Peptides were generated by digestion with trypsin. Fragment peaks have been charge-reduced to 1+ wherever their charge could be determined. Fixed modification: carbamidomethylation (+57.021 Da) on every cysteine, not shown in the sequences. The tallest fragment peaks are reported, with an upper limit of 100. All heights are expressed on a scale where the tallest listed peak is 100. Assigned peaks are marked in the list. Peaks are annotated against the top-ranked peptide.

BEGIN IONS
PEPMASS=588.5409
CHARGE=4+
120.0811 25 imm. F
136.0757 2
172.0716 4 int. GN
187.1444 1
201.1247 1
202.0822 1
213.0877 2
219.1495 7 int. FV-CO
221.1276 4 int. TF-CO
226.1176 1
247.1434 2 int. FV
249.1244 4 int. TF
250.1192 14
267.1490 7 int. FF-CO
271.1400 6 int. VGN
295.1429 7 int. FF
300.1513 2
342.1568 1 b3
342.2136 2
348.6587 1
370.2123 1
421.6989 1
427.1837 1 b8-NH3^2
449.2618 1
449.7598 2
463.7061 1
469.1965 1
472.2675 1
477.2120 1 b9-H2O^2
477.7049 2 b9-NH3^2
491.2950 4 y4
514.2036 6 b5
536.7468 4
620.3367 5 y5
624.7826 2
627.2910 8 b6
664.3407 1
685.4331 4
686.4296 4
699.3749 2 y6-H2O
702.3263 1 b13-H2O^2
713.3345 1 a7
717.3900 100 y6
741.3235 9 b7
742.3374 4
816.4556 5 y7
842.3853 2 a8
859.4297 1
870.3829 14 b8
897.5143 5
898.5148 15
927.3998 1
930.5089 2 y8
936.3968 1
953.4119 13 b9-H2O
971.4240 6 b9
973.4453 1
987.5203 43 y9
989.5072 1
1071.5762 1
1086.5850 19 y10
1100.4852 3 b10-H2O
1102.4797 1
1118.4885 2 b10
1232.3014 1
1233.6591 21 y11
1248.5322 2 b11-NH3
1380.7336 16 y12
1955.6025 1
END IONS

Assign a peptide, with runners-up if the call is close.
GFHGDLNETFFVGNVPESTRK
P(correct): 0.99

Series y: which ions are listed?
y4, y5, y6, y7, y8, y9, y10, y11 and y12.

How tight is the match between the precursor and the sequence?
theoretical_mz=588.5408; error=+0.1 ppm.